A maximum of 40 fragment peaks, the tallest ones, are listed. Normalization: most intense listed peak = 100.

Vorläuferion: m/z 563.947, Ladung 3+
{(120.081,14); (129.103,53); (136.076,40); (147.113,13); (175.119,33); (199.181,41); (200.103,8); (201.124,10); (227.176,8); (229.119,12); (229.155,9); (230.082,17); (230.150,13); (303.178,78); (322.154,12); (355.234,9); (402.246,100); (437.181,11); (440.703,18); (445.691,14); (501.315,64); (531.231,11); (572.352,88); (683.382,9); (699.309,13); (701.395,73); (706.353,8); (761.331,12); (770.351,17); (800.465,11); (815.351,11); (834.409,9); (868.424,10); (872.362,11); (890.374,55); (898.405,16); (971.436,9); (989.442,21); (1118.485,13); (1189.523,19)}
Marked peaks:
175.119  y1
303.178  y3
402.246  y4
501.315  y5
572.352  y6
701.395  y7
800.465  y8
230.150  b2
761.331  b7
890.374  b8
445.691  b8 2+
989.442  b9
1118.485  b10
1189.523  b11
683.382  y7-H2O
872.362  b8-H2O
437.181  b8-NH3 2+
971.436  b9-H2O
201.124  int(EV-CO)
229.119  int(EV)
Proposed peptide: TKTEDGEEVEAVVGAR - 0.99
Modified residues: none; Share of listed intensity explained: 66%; Backbone bonds with an ion: 9 of 15; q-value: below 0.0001; Protein: UbiA prenyltransferase domain-containing protein 1 homolog (heix, Q9V3R8); Protein positions: 19-34; Order not shown by the fragments: T1-K2, T3-E7, G14-A15

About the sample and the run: Derived from Drosophila melanogaster. Conditions of this sample: strain: S2R+; material: cells; genotype: control knockdown (lacZ dsRNA). Proteolysis: trypsin. Spectra were recorded on Q Exactive Plus using HCD fragmentation.